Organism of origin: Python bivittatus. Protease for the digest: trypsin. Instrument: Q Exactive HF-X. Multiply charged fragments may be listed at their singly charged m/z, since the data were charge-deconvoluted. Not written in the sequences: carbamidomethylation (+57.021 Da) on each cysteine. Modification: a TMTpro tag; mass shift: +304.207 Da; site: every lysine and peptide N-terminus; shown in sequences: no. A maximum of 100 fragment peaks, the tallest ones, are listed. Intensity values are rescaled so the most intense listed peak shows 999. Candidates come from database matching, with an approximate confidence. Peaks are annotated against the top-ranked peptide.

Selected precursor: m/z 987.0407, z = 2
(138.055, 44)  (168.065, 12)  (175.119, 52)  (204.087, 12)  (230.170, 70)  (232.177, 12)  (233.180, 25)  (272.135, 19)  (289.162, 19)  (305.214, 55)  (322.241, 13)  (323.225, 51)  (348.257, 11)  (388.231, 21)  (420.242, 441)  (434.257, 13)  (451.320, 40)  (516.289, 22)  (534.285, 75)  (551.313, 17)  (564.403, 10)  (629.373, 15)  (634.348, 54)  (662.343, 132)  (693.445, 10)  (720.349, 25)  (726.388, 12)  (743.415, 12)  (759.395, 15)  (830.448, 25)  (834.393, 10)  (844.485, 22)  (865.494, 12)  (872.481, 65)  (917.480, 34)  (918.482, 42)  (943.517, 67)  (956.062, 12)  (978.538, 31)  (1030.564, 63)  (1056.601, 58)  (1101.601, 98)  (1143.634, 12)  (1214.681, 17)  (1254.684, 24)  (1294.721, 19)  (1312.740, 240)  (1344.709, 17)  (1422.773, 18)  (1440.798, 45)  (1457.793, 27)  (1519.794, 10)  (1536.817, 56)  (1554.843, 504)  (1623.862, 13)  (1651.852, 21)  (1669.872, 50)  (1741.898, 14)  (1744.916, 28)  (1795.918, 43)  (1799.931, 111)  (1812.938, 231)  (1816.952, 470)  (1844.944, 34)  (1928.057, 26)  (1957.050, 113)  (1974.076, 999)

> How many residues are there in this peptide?
Length: 15 residues.

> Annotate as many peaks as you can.
175.119 -> y1+ | 289.162 -> y2+ | 388.231 -> y3+ | 516.289 -> y4+ | 629.373 -> y5+ | 743.415 -> y6+ | 830.448 -> y7+ | 917.480 -> y8+ | 1030.564 -> y9+ | 1101.601 -> y10+ | 1214.681 -> y11+ | 420.242 -> b1+ | 534.285 -> b2+ | 662.343 -> b3+ | 759.395 -> b4+ | 872.481 -> b5+ | 943.517 -> b6+ | 1056.601 -> b7+ | 1143.634 -> b8+ | 1344.709 -> b10+ | 1457.793 -> b11+ | 272.135 -> y2-NH3+ | 726.388 -> y6-NH3+ | 1294.721 -> y12-NH3+ | 1422.773 -> y13-NH3+ | 1536.817 -> y14-NH3+ | 634.348 -> a3+ | 844.485 -> a5+ | 305.214 -> whole tag

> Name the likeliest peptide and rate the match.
{"DNQPIALSSNIQVNR": "confident, 99%"}

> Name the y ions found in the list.
y1, y2, y3, y4, y5, y6, y7, y8, y9, y10 and y11.

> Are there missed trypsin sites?
Zero missed sites.

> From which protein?
Titin (TTN, A0A9F5I8Y1), residues 32296 to 32310.

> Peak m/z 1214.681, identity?
The annotation at m/z 1214.681 is y11+, which stands for the last 11 residues (IALSSNIQVNR), charge 1+.